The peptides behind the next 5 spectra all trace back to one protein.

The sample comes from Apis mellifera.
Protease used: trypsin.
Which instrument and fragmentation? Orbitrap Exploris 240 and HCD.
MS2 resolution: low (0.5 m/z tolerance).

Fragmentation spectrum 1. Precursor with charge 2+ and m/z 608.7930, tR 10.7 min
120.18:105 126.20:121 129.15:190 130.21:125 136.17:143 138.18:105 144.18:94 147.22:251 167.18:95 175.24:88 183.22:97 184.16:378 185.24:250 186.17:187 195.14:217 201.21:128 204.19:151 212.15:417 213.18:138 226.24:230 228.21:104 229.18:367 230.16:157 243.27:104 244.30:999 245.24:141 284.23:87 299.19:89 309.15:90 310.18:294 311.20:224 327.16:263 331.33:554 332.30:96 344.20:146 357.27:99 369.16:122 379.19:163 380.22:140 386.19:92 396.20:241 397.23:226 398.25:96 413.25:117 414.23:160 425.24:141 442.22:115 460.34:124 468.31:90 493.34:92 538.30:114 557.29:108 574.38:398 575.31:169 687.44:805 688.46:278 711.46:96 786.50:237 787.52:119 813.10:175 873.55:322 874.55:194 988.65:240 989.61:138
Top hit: NNDSVLNESPK (confidence 0.99)
Assigned peaks: y1 +K at 147.22, y2 +P at 244.30, y3 +S at 331.33, y4 +E at 460.34, y5 +N at 574.38, y6 +L at 687.44, y7 +V at 786.50, y8 +S at 873.55, y9 +D at 988.65, b2 +NN at 229.18, b3 +D at 344.20, y1-H2O at 129.15, y2-H2O at 226.24, b2-NH3 at 212.15, b3-NH3 at 327.16, b4-H2O at 413.25, b4-NH3 at 414.23, a2 at 201.21, y5 iso1 at 575.31, y6 iso1 at 688.46, y7 iso1 at 787.52, y8 iso1 at 874.55, y9 iso1 at 989.61

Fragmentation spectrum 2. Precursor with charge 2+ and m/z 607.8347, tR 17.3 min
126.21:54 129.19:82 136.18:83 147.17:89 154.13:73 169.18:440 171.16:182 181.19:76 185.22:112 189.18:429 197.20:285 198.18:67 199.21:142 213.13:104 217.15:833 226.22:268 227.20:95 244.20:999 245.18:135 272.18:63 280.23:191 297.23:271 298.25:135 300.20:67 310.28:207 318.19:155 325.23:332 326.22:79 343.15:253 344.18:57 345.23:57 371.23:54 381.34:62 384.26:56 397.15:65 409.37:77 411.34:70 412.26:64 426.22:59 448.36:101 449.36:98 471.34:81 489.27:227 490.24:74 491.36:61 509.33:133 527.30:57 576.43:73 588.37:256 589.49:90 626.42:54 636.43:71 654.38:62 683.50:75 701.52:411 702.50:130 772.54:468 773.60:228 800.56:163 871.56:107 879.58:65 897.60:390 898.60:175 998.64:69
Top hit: SETPVLVSGTPK (confidence 0.99)
Assigned peaks: y1 +K at 147.17, y2 +P at 244.20, y3 +T at 345.23, y5 +SG at 489.27, y6 +V at 588.37, y7 +L at 701.52, y8 +V at 800.56, y9 +P at 897.60, y10 +T at 998.64, b2 +SE at 217.15, b3 +T at 318.19, y1-H2O at 129.19, y2-H2O at 226.22, y4-H2O at 384.26, y5-H2O at 471.34, y7-H2O at 683.50, y9-H2O at 879.58, b2-H2O at 199.21, b3-H2O at 300.20, b4-H2O at 397.15, a2 at 189.18, y5 iso1 at 490.24, y6 iso1 at 589.49, y7 iso1 at 702.50, y9 iso1 at 898.60

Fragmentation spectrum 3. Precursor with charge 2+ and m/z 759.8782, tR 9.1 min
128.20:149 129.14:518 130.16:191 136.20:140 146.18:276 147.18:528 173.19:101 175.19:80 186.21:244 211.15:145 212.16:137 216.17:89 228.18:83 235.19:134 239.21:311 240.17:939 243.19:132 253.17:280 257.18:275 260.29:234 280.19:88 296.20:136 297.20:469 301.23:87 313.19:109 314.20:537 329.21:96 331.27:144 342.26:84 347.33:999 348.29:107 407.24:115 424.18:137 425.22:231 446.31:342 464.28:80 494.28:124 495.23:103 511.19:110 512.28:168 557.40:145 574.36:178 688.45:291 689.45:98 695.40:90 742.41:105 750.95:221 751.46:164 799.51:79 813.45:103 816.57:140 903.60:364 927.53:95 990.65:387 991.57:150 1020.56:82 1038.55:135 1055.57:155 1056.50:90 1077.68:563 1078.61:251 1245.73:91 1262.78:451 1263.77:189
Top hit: QQGQSSSQNQVSLK (confidence 0.99)
Assigned peaks: y1 +K at 147.18, y2 +L at 260.29, y3 +S at 347.33, y4 +V at 446.31, y5 +Q at 574.36, y6 +N at 688.45, y7 +Q at 816.57, y8 +S at 903.60, y9 +S at 990.65, y10 +S at 1077.68, y12 +GQ at 1262.78, b2 +QQ at 257.18, b3 +G at 314.20, y1-H2O at 129.14, y5-NH3 at 557.40, y7-NH3 at 799.51, b2-H2O at 239.21, b2-NH3 at 240.17, b3-H2O at 296.20, b3-NH3 at 297.20, b4-H2O at 424.18, b4-NH3 at 425.22, b5-NH3 at 512.28, b8-H2O at 813.45, b9-H2O at 927.53, b10-H2O at 1055.57, parent-H2O²⁺ at 750.95, y6 iso1 at 689.45, y9 iso1 at 991.57, y10 iso1 at 1078.61, y12 iso1 at 1263.77

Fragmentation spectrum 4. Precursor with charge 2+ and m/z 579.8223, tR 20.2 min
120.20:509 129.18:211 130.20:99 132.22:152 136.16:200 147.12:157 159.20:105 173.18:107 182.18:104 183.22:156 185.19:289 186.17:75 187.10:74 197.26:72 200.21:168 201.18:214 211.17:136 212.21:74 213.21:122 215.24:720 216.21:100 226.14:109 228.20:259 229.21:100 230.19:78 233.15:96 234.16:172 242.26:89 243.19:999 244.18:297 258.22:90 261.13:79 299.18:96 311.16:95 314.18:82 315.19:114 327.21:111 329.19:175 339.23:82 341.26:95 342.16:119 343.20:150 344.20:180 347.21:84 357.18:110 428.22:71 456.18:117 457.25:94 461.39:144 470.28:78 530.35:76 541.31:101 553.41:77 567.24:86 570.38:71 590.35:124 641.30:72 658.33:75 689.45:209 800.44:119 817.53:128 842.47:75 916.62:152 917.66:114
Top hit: IEVQVENISK (confidence 0.99)
Assigned peaks: y1 +K at 147.12, y2 +S at 234.16, y3 +I at 347.21, y4 +N at 461.39, y5 +E at 590.35, y6 +V at 689.45, y7 +Q at 817.53, y8 +V at 916.62, b2 +IE at 243.19, b3 +V at 342.16, b4 +Q at 470.28, y1-H2O at 129.18, y7-NH3 at 800.44, a2 at 215.24, a3 at 314.18, y8 iso1 at 917.66

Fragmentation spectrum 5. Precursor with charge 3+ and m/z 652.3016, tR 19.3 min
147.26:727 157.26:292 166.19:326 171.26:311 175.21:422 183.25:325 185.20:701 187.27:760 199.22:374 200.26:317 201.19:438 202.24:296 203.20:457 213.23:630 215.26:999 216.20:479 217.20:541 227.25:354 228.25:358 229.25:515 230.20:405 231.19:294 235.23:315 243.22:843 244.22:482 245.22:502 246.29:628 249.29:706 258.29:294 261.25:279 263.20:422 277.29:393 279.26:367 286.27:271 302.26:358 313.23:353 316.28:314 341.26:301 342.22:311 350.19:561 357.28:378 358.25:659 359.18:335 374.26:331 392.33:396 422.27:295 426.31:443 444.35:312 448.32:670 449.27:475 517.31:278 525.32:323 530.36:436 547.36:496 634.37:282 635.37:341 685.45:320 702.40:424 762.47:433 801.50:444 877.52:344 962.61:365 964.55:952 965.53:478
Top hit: LENSVSM(+15.99)DVSDSQVSDVK (confidence 0.99)
Assigned peaks: y1 +K at 147.26, y2 +V at 246.29, y4 +SD at 448.32, y5 +V at 547.36, y7 +SQ at 762.47, y8 +D at 877.52, y9 +S at 964.55, b2 +LE at 243.22, b3 +N at 357.28, b4 +S at 444.35, y2-H2O at 228.25, a2 at 215.26, y9 iso1 at 965.53

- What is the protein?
  Uncharacterized protein LOC725061 (LOC725061, A0A7M7LKI9).

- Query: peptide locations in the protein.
  QQGQSSSQNQVSLK (662-675), SETPVLVSGTPK (679-690), NNDSVLNESPK (809-819), IEVQVENISK (974-983), LENSVSMDVSDSQVSDVK (1120-1137).

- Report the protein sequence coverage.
  Coverage = 65/1217 residues = 5%.